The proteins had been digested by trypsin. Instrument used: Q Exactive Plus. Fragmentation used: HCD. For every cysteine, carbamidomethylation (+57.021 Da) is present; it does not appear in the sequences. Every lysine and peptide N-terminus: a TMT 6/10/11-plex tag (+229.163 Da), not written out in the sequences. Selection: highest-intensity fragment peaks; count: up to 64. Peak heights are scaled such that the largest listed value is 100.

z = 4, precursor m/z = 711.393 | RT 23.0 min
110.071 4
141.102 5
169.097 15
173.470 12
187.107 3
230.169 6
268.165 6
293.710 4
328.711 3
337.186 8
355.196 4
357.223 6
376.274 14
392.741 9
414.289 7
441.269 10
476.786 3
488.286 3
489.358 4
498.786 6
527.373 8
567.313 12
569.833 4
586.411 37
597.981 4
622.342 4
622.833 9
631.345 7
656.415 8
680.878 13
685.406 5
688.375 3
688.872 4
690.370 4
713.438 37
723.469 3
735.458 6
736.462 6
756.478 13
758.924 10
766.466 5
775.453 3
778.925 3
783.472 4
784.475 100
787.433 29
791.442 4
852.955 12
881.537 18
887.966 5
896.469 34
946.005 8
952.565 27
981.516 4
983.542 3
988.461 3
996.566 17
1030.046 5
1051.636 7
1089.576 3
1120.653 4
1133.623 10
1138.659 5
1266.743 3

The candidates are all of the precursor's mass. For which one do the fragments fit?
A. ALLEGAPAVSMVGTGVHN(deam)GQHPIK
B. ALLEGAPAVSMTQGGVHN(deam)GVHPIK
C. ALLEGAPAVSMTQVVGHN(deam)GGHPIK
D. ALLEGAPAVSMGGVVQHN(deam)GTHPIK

Choice D (ALLEGAPAVSMGGVVQHN(deam)GTHPIK).

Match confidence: secure
Labelled peaks: {"376.274": "y1+", "489.358": "y2+", "586.411": "y3+", "293.710": "y3++", "723.469": "y4+", "441.269": "y6++", "996.566": "y7+", "498.786": "y7++", "1133.623": "y8+", "567.313": "y8++", "631.345": "y9++", "680.878": "y10++", "758.924": "y12++", "787.433": "y13++", "852.955": "y14++", "896.469": "y15++", "597.981": "y15+++", "946.005": "y16++", "1030.046": "y18++", "414.289": "b2+", "527.373": "b3+", "656.415": "b4+", "713.438": "b5+", "784.475": "b6+", "952.565": "b8+", "1051.636": "b9+", "1138.659": "b10+", "981.516": "b18++", "622.342": "y9-H2O++", "622.833": "y9-NH3++", "778.925": "y13-NH3++", "766.466": "b6-H2O+", "1120.653": "b10-H2O+", "756.478": "a6+", "141.102": "AP-CO internal", "169.097": "AP internal", "187.107": "VS internal", "268.165": "PAV internal", "355.196": "PAVS internal", "110.071": "Imm-H", "230.169": "whole tag"}